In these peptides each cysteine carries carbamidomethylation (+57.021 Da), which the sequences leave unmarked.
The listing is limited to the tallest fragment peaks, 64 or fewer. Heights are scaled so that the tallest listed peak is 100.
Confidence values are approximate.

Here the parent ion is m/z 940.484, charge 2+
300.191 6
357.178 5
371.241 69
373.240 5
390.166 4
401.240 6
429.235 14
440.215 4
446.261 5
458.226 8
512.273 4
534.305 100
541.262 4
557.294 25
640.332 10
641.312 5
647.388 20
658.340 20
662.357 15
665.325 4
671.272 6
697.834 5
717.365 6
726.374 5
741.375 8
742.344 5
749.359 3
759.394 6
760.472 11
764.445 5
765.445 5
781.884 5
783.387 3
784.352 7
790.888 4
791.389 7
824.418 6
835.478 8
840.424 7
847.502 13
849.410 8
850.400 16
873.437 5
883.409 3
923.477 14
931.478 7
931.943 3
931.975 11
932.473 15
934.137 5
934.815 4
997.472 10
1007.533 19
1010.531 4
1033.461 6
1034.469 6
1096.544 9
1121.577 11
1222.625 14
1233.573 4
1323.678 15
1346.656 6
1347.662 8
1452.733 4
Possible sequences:
* SLVEQTTNCSLIYPVR - 99%
Modifications: only the fixed ones
Formula: C81H134N22O27S
Monoisotopic mass: 1878.9509 Da
Intensity explained: 73%
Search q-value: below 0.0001
Observed mass: 1878.953 Da
What each peak is:
371.241 y3
534.305 y4
647.388 y5
760.472 y6
847.502 y7
1007.533 y8
1121.577 y9
1222.625 y10
1323.678 y11
726.374 y12 2+
790.888 y13 2+
840.424 y14 2+
300.191 b3
429.235 b4
557.294 b5
658.340 b6
759.394 b7
873.437 b8
1033.461 b9
1233.573 b11
1346.656 b12
717.365 y12-H2O 2+
781.884 y13-H2O 2+
640.332 b6-H2O
641.312 b6-NH3
741.375 b7-H2O
401.240 a4
931.478 p-H2O 2+
931.975 p-NH3 2+
357.178 internal VEQ
458.226 internal VEQT
791.389 y13 2+ 13C
932.473 p-NH3 2+ 13C
1034.469 b9 13C
1347.662 b12 13C

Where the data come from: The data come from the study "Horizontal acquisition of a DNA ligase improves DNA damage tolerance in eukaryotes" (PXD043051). Organism of origin: Adineta vaga. Sample conditions: material: whole animal soluble protein extract. The proteins underwent trypsin digestion. Acquisition instrument: timsTOF Pro.